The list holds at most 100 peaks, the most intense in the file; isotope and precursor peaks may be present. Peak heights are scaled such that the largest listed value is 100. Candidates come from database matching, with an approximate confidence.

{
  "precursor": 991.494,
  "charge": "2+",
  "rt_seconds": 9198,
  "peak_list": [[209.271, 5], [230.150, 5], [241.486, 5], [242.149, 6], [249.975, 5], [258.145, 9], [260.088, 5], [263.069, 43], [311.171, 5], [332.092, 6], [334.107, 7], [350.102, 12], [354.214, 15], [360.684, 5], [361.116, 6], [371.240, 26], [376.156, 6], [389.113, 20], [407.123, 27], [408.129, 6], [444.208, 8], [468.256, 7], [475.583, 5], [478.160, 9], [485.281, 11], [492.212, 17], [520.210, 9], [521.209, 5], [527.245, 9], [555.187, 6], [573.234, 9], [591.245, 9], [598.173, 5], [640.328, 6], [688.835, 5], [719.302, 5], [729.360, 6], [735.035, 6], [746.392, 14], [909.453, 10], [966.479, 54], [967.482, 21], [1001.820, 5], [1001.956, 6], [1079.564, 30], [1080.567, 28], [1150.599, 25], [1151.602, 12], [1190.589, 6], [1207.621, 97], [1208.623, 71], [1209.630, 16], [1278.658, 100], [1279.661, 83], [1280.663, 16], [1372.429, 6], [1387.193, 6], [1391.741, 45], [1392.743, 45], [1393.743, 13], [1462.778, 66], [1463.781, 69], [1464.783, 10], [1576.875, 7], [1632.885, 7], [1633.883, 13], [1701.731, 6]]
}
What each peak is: 242.149 internal-GIA, 258.145 internal-SGI, 260.088 internal-DSG, 263.069 b(2), 311.171 internal-NPV, 332.092 b(3)-H2O, 350.102 b(3), 354.214 y(3)-NH3, 371.240 y(3), 389.113 b(4)-H2O, 407.123 b(4), 408.129 b(4) isotope, 468.256 y(4)-NH3, 485.281 y(4), 492.212 a(5), 520.210 b(5), 521.209 b(5) isotope, 527.245 b(6)-CH4SO, 573.234 b(6)-H2O, 591.245 b(6), 640.328 b(7)-CH4SO, 729.360 y(6)-NH3, 746.392 y(6), 909.453 y(7), 966.479 y(8), 967.482 y(8) isotope, 1079.564 y(9), 1080.567 y(9) isotope, 1150.599 y(10), 1151.602 y(10) isotope, 1190.589 y(11)-NH3, 1207.621 y(11), 1208.623 y(11) isotope, 1209.630 y(11) 2nd isotope, 1278.658 y(12), 1279.661 y(12) isotope, 1280.663 y(12) 2nd isotope, 1391.741 y(13), 1392.743 y(13) isotope, 1393.743 y(13) 2nd isotope, 1462.778 y(14), 1463.781 y(14) isotope, 1464.783 y(14) 2nd isotope, 1632.885 y(16)
Putative peptide: M(ox)DSGIALAGALGYNFNPVR (99%)
Intensity explained: 89%
Backbone bonds with an ion: 14 of 18
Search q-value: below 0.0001
From protein: Hemagglutinin-related protein (CT0068, Q8KGA0)
Protein's organism: Chlorobaculum tepidum

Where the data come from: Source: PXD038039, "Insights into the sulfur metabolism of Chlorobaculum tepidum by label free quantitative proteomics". Organism: Chlorobaculum tepidum TLS. Sample details: material: whole cell lysate; time: 40 hours post incubation. Proteins were digested with trypsin. Frag. method: HCD.